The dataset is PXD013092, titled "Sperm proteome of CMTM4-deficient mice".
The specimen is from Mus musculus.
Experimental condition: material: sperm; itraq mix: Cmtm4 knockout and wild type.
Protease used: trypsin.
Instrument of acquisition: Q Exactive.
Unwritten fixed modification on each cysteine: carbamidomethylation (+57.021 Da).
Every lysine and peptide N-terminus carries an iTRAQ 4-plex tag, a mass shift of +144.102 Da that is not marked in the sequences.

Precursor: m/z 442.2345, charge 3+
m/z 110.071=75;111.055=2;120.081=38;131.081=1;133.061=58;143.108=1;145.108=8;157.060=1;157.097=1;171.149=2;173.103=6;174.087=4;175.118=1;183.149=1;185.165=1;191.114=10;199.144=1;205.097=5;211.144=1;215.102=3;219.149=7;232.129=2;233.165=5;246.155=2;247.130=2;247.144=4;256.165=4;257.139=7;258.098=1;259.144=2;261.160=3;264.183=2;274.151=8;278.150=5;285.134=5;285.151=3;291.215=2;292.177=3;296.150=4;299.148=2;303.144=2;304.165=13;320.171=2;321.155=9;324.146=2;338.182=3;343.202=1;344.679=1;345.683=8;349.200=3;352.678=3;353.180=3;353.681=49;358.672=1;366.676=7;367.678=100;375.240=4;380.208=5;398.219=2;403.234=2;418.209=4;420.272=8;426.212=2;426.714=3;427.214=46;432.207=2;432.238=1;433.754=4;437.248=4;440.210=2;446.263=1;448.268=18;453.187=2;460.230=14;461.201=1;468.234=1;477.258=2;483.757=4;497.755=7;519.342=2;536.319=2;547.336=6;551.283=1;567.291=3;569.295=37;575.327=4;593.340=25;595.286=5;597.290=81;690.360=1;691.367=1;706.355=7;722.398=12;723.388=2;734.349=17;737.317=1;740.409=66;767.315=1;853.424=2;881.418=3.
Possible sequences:
1. EWHHFLVVN: confident, 99%
Modifications: only the fixed ones
Cleavages seen: 8 of 8
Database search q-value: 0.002
Precursor neutral mass: 1323.682 Da
Specificity: one end was not made by the enzyme
Residues the ladder does not order: none
Ions assigned: 110.071 -> Imm-H, 120.081 -> Imm-F, 133.061 -> y(1), 145.108 -> whole tag, 171.149 -> int. VV-CO, 199.144 -> int. VV, 215.102 -> y(2)-NH3, 232.129 -> y(2), 233.165 -> int. FL-CO, 246.155 -> a(1), 257.139 -> int. HF-CO, 261.160 -> int. FL, 274.151 -> b(1), 285.134 -> int. HF, 296.150 -> int. WH-CO, 299.148 -> b(3)²⁺, 324.146 -> int. WH, 358.672 -> b(4)-H2O²⁺, 367.678 -> b(4)²⁺, 398.219 -> int. HFL, 432.207 -> b(5)-H2O²⁺, 432.238 -> a(2), 460.230 -> b(2), 461.201 -> int. WHH, 497.755 -> b(6)²⁺, 569.295 -> a(3), 597.290 -> b(3), 706.355 -> a(4), 734.349 -> b(4), 853.424 -> a(5), 881.418 -> b(5)